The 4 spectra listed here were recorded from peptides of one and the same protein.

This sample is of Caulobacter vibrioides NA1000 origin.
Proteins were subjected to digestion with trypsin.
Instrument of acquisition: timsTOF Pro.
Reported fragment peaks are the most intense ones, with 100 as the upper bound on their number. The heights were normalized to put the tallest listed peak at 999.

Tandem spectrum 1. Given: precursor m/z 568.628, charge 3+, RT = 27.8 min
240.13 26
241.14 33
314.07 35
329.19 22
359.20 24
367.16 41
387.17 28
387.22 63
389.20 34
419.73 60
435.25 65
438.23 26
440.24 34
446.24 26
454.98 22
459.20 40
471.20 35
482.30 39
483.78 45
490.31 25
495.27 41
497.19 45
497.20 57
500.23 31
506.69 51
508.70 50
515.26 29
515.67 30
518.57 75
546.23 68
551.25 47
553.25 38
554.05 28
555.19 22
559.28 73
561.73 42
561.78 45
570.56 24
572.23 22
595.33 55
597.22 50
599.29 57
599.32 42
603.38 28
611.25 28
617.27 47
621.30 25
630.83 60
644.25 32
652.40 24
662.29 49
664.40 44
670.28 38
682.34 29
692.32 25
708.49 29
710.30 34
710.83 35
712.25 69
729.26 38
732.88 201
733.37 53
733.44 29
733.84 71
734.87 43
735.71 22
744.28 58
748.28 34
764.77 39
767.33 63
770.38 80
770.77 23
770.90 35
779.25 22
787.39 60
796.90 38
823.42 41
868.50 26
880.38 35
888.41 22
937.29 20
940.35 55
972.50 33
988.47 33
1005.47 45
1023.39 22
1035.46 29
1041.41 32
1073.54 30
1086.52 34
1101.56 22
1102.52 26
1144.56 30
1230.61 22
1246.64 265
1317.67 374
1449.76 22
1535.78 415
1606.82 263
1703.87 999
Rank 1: PAAFAGAEDRDITLTR 0.99
Peak annotations: b3 (240.13), y8^2+ (495.27), b6 (515.26), b11^2+ (551.25), b12-NH3^2+ (599.29), y5 (603.38), y13^2+ (732.88), y8-NH3 (972.50), y9-NH3 (1101.56), y11 (1246.64), y12 (1317.67), y14 (1535.78), y15 (1606.82), precursor (1703.87)

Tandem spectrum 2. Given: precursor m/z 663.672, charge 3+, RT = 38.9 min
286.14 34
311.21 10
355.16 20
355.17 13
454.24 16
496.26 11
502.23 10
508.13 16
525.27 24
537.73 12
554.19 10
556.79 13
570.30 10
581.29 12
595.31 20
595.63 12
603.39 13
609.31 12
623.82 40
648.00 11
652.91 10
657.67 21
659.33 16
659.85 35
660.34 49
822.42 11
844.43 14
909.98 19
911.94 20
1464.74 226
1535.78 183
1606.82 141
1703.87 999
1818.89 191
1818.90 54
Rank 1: GLDPAAFAGAEDRDITLTR 0.99
Peak annotations: b3 (286.14), b5 (454.24), b6 (525.27), y10^2+ (595.31), y5 (603.39), y11^2+ (623.82), precursor-H2O^3+ (657.67), y12^2+ (659.33), y13 (1464.74), y14 (1535.78), y15 (1606.82), y16 (1703.87), y17 (1818.90)

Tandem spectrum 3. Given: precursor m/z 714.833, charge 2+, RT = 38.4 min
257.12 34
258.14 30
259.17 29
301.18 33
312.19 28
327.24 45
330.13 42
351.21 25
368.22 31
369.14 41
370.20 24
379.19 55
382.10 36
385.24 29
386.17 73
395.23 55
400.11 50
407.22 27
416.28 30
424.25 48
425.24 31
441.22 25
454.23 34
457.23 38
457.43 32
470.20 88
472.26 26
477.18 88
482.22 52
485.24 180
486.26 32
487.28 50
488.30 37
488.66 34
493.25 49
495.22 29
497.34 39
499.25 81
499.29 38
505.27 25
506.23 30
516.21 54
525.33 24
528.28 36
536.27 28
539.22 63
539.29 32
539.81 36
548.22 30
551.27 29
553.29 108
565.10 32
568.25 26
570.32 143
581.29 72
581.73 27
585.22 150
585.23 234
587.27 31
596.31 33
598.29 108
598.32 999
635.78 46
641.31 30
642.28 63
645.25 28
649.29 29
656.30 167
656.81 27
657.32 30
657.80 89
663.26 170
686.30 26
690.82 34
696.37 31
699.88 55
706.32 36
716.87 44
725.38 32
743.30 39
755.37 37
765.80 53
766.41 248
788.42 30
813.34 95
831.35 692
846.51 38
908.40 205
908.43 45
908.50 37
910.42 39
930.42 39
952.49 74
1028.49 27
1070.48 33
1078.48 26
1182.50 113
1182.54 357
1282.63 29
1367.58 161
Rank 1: LAGQEVPAWDDVE 0.99
Peak annotations: int DDV (330.13), b4 (370.20), int AGQE (386.17), int QEVP (454.23), y4 (477.18), b5-NH3 (482.22), b5 (499.25), int WDDV (516.21), a6 (570.32), b6-NH3 (581.29), int PAWDD (585.23), b6 (598.32), y5-H2O (645.25), y5 (663.26), precursor-NH3^2+ (706.32), b8 (766.41), y7-H2O (813.34), y7 (831.35), y8 (930.42), b9 (952.49), b11 (1182.54)

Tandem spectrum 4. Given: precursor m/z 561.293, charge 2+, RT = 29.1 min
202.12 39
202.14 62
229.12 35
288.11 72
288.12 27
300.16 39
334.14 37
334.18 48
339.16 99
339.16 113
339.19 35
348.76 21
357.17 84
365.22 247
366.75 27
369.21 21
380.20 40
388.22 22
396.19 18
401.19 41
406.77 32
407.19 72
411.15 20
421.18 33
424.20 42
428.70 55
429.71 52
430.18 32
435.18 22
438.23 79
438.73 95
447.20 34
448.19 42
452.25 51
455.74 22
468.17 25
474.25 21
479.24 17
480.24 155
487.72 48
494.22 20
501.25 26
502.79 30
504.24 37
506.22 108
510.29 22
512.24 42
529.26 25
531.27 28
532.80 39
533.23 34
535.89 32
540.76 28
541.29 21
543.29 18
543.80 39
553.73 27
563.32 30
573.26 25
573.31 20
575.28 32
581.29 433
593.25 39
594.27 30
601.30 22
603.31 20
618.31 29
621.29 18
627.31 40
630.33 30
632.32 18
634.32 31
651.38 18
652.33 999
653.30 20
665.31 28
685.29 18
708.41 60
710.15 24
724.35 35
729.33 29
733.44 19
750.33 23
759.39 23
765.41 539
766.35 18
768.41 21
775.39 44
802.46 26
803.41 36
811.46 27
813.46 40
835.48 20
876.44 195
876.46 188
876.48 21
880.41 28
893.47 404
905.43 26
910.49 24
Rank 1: Q(+0.98)VQIATDFAK 0.99
Peak annotations: b2 (229.12), int DFA (334.14), b3-H2O (339.16), b3 (357.17), y3 (365.22), y8-H2O^2+ (438.23), b4-H2O (452.25), y4 (480.24), b5 (541.29), y5 (581.29), y6-H2O (634.32), y6 (652.33), y7 (765.41), y8-NH3 (876.44), y8 (893.47)

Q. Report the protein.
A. DUF1993 domain-containing protein (CCNA_03769, A0A0H3CD32).

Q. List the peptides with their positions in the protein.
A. QVQIATDFAK (56-65), LAGQEVPAWDDVE (71-83), GLDPAAFAGAEDRDITLTR (102-120), PAAFAGAEDRDITLTR (105-120).

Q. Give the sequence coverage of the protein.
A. 42 of 168 residues, which is 25%.